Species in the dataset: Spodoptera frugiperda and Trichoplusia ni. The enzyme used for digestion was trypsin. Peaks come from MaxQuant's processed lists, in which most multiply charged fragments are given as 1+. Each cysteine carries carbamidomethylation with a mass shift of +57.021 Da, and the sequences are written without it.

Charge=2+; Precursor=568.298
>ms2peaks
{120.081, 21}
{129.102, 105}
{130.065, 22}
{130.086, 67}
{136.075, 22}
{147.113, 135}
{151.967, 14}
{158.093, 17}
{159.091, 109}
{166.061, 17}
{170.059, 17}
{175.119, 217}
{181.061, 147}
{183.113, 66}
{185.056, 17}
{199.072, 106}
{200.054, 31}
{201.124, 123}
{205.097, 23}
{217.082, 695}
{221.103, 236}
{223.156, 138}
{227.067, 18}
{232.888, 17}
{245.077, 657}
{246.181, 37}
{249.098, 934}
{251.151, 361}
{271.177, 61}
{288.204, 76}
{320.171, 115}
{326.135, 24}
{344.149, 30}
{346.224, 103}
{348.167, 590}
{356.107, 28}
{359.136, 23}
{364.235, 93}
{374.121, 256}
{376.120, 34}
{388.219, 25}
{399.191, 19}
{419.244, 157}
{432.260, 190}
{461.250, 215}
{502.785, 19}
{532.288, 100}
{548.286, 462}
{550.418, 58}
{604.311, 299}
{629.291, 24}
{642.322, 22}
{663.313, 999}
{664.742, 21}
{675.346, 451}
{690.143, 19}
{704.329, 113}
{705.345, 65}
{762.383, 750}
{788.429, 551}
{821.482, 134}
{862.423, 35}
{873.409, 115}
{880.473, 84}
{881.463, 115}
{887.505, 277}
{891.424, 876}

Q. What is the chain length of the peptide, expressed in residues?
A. 10 residues long.

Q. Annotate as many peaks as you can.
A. 147.113 is y1 +K, 246.181 is y2 +V, 432.260 is y3 +W, 604.311 is y5 +GD, 675.346 is y6 +A, 788.429 is y7 +L, 887.505 is y8 +V, 249.098 is b2 +(pyro)-QH, 348.167 is b3 +V, 461.250 is b4 +L, 532.288 is b5 +A, 129.102 is y1-H2O, 130.086 is y1-NH3, 221.103 is a2, 320.171 is a3, 359.136 is int(GDW), 159.091 is immonium W

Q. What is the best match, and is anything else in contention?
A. (pyro)-QHVLAGDWVK - 99%

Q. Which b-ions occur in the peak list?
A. b2, b3, b4 and b5.

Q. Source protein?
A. WD repeat-containing protein 26 (LOC118264946, A0A9R0EHD4, Spodoptera frugiperda), residues 80 to 89 (shared; other genes: 2).

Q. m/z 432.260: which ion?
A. Assignment for m/z 432.260: y3, i.e. the last 3 residues (WVK), charge 1+.